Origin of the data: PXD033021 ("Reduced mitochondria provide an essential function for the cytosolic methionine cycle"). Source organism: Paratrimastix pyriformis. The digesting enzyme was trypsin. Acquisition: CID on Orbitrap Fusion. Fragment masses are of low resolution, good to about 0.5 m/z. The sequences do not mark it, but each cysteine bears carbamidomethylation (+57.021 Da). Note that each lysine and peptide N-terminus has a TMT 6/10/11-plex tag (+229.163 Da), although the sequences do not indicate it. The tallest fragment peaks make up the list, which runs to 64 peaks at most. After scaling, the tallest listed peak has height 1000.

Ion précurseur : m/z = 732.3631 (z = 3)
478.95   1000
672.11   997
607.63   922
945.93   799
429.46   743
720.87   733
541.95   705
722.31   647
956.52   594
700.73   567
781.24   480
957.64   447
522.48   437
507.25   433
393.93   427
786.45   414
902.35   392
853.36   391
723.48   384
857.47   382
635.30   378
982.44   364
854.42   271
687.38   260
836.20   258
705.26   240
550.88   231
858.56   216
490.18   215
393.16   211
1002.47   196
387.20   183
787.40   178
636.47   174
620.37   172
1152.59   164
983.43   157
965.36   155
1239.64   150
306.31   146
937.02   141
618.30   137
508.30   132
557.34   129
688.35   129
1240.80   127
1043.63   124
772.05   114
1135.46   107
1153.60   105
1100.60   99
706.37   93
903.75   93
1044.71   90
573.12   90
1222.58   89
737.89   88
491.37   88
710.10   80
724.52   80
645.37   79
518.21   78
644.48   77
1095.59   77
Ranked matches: {"ASNAGGVAVSGLEMSQNSMR": "99%"}
Molecular formula: C85[13C]4H152N27[15N]O32S2
Theoretical neutral mass: 2194.0673 Da
Precursor error: +0.1 ppm
Bonds covered: 13 of 19
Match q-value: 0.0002
Neutral mass: 2194.067 Da
Ions assigned:
478.95   1000 [?]
672.11   997 [b13(2+)]
607.63   922 [b12(2+)]
945.93   799 [b18(2+)]
429.46   743 [?]
720.87   733 [?]
541.95   705 [b11-H2O(2+)]
722.31   647 [y6]
956.52   594 [b9]
700.73   567 [?]
781.24   480 [b15(2+)]
957.64   447 [b9+i]
522.48   437 [b10(2+)]
507.25   433 [y4]
393.93   427 [?]
786.45   414 [b7]
902.35   392 [b17(2+)]
853.36   391 [y7]
723.48   384 [y6+i]
857.47   382 [b8]
635.30   378 [y5]
982.44   364 [y8]
854.42   271 [y7+i]
687.38   260 [b6]
836.20   258 [?]
705.26   240 [y6-NH3 or y13(2+)]
550.88   231 [b11(2+)]
858.56   216 [b8+i]
490.18   215 [y4-NH3]
393.16   211 [y3]
1002.47   196 [?]
387.20   183 [?]
787.40   178 [b7+i]
636.47   174 [y5+i]
620.37   172 [y11(2+)]
1152.59   164 [y10]
983.43   157 [y8+i]
965.36   155 [y8-NH3]
1239.64   150 [y11]
306.31   146 [y2]
937.02   141 [?]
618.30   137 [y5-NH3]
508.30   132 [y4+i]
557.34   129 [?]
688.35   129 [b6+i]
1240.80   127 [y11+i]
1043.63   124 [b10]
772.05   114 [b15-H2O(2+)]
1135.46   107 [y10-NH3]
1153.60   105 [y10+i]
1100.60   99 [b11]
706.37   93 [?]
903.75   93 [?]
1044.71   90 [b10+i]
573.12   90 [?]
1222.58   89 [?]
737.89   88 [?]
491.37   88 [y4-NH3+i]
710.10   80 [?]
724.52   80 [?]
645.37   79 [?]
518.21   78 [?]
644.48   77 [?]
1095.59   77 [y9]